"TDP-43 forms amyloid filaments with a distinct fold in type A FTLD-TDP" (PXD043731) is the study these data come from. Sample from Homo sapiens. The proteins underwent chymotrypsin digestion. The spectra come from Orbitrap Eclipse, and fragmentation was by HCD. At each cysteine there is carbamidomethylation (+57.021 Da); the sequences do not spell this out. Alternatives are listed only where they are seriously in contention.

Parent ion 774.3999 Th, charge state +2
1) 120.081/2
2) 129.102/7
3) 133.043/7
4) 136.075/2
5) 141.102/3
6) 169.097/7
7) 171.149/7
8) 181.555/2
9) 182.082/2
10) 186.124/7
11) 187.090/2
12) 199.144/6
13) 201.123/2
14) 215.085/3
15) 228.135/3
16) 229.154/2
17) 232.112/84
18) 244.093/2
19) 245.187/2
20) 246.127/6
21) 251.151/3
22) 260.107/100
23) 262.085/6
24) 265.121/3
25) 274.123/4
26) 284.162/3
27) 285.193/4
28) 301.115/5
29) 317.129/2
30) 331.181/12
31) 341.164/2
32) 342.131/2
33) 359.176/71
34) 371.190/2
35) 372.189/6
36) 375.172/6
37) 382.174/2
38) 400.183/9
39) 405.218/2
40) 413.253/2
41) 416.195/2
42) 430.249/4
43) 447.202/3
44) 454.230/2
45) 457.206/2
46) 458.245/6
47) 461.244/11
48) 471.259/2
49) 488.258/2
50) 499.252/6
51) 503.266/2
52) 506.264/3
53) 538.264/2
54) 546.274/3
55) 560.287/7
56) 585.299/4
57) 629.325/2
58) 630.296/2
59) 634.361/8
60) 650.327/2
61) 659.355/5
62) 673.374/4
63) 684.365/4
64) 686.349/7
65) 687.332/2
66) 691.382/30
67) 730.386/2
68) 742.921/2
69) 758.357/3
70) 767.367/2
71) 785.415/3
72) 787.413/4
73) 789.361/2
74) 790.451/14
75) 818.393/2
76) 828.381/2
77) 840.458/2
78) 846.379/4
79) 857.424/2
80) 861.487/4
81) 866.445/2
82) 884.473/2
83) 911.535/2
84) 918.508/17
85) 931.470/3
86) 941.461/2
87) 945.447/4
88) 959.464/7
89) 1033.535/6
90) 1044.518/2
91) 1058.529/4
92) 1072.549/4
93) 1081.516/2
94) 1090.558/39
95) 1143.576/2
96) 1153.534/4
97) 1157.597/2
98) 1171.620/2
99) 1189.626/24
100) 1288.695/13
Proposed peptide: CVVVGDGAVGKTCLL, confident, 99%
Modified residues: only the fixed ones | Formula: C65H114N18O21S2 | Intensity explained: 73% | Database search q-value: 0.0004 | Cleavage: one end was not made by the enzyme
Fragment ions: 133.043: a1; 171.149: internal VV-CO; 186.124: internal GK; 199.144: internal VV; 228.135: internal GAV; 232.112: a2; 244.093: internal DGA; 245.187: y2; 246.127: internal CL-CO; 260.107: b2; 262.085: internal TC; 274.123: internal CL; 285.193: internal VGK; 301.115: internal GDGA; 331.181: a3; 341.164: b3-H2O; 359.176: b3; 375.172: internal TCL; 405.218: y3; 430.249: a4; 447.202: internal GKTC; 458.245: b4; 488.258: y4-H2O; 503.266: internal KTCL; 506.264: y4; 630.296: b6; 634.361: y5; 673.374: y6-H2O; 691.382: y6; 758.357: b8; 790.451: y7; 857.424: b9; 861.487: y8; 918.508: y9; 1033.535: y10; 1072.549: y11-H2O; 1090.558: y11; 1143.576: b12; 1171.620: y12-H2O; 1189.626: y12; 1288.695: y13